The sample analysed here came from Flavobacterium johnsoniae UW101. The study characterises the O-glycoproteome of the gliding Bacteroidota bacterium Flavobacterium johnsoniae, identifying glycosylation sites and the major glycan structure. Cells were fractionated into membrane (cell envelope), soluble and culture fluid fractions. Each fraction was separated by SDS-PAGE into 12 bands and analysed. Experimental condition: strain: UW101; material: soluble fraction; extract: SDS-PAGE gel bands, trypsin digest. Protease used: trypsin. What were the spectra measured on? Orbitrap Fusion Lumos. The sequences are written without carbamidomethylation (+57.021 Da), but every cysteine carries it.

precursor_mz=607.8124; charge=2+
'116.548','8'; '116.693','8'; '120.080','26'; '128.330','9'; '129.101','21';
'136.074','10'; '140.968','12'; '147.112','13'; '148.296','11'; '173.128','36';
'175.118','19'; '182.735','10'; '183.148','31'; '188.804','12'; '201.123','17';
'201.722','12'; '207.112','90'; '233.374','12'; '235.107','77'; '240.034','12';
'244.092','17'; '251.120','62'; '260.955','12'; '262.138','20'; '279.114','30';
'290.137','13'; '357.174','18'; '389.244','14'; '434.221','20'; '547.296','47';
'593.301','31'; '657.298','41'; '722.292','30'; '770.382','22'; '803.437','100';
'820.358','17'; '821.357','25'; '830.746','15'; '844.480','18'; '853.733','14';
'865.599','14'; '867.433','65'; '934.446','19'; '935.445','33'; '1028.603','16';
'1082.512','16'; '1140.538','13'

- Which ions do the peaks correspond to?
  175.118 y1 | 657.298 y5 | 770.382 y6 | 867.433 y7 | 434.221 y7++ | 235.107 b2 | 593.301 y5-CH4SO | 803.437 y7-CH4SO | 207.112 a2 | 120.080 imm F | 136.074 imm Y

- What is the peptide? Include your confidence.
  SFLPLTAYM[Oxidation]R (secure)

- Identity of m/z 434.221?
  That peak, m/z 434.221, is y7++: the last 7 residues (PLTAYMR), charge 2+.